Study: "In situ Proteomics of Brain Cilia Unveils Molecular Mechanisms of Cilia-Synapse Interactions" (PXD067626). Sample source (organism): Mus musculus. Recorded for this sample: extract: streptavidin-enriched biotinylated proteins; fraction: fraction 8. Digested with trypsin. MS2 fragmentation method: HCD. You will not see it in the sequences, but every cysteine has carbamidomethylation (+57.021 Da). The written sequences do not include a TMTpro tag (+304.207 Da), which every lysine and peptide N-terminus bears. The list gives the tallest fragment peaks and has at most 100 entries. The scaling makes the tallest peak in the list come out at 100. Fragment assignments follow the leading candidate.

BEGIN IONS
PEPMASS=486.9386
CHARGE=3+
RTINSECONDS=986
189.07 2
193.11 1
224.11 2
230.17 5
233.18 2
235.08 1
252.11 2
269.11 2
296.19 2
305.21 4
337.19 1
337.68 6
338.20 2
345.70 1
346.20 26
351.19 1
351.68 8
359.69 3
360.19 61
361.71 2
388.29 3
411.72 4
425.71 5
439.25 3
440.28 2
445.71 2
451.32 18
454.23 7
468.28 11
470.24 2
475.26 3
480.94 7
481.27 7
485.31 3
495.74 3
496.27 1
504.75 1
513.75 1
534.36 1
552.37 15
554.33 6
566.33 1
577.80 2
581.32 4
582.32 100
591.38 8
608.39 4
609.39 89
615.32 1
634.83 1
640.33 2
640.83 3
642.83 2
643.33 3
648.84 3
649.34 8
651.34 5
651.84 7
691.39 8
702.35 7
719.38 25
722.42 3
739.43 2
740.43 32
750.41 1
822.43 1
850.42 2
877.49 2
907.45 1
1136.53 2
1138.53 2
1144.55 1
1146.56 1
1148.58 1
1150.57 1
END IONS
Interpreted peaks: 451.32 is y1; 552.37 is y2; 609.39 is y3; 740.43 is y4; 877.49 is y5; 439.25 is y5++; 496.27 is y6++; 468.28 is b1; 582.32 is b2; 719.38 is b3; 360.19 is b3++; 850.42 is b4; 425.71 is b4++; 907.45 is b5; 454.23 is b5++; 504.75 is b6++; 534.36 is y2-H2O; 591.38 is y3-H2O; 296.19 is y3-H2O++; 722.42 is y4-H2O; 361.71 is y4-H2O++; 702.35 is b3-NH3; 351.19 is b3-H2O++; 351.68 is b3-NH3++; 445.71 is b5-NH3++; 495.74 is b6-H2O++; 440.28 is a1; 554.33 is a2; 691.39 is a3; 822.43 is a4; 480.94 is parent-H2O+++; 481.27 is parent-NH3+++; 189.07 is int(MG); 224.11 is int(NH-CO); 252.11 is int(NH); 269.11 is int(HM); 305.21 is tag ion
Match: YNHMGTK
ID confidence: 0.99
PTMs: only the fixed ones; Formula: C52[13C]14H105N13[15N]4O17S; Monoisotopic mass: 1457.7946 Da; Intensity explained: 79%; Protein match: Receptor-type tyrosine-protein phosphatase zeta (Ptprz1, B9EKR1)